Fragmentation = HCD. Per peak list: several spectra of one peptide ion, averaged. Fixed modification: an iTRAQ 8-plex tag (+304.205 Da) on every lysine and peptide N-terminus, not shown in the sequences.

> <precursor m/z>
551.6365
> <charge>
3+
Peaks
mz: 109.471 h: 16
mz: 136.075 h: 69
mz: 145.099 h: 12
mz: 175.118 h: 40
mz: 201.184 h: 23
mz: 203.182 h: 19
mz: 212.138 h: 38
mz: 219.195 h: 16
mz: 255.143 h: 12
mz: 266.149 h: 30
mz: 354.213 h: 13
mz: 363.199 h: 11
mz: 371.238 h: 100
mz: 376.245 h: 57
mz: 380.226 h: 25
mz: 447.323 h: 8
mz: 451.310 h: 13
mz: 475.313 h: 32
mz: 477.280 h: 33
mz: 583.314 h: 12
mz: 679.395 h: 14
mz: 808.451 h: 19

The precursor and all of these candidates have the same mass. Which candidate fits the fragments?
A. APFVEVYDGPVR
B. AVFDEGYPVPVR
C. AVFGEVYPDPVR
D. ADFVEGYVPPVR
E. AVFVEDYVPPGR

(C)

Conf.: secure
Assignments:
136.075 Y immonium
175.118 y1
354.213 y3-NH3
371.238 y3
376.245 b1
447.323 a2
475.313 b2
583.314 y5
679.395 b4
808.451 b5